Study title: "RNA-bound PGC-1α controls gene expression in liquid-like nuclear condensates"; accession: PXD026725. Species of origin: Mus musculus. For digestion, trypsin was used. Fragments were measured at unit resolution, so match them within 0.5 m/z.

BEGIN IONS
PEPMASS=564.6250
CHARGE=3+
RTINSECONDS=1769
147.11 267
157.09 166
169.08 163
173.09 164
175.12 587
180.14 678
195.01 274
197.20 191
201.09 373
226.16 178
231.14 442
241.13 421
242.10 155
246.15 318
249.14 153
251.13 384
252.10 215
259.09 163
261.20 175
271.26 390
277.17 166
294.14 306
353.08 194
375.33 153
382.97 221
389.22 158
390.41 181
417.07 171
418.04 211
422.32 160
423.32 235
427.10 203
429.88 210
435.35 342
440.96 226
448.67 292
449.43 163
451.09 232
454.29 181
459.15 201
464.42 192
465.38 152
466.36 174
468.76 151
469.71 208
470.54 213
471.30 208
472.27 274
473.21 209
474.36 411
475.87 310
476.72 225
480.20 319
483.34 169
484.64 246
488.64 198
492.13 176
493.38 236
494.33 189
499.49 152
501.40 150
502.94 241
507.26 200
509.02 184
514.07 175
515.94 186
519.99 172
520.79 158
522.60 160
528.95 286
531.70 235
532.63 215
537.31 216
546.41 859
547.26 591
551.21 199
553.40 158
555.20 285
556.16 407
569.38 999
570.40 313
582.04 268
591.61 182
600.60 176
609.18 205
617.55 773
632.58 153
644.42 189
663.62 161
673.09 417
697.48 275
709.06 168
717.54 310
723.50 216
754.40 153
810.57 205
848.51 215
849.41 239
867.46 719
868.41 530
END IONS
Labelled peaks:
m/z 569.38: y5
m/z 617.55: y11^2
m/z 231.14: a2
m/z 241.13: b2-H2O
m/z 474.36: y8^2
m/z 246.15: y2
m/z 570.40: y5+i
m/z 717.54: y13^2
m/z 697.48: y6
m/z 472.27: y4
m/z 582.04: y10^2
m/z 147.11: y1
m/z 810.57: y7
m/z 459.15: b4
m/z 259.09: b2
Shortlist:
#1 EEAEATNHLKPPEVK - 0.99
PTMs: none
Elemental formula: C73H118N20O26
Mass error: +0.3 ppm
Backbone bonds with an ion: 10 of 14
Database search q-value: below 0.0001
Protein match: Ashwin (Q922M7)
Position in protein: 209-223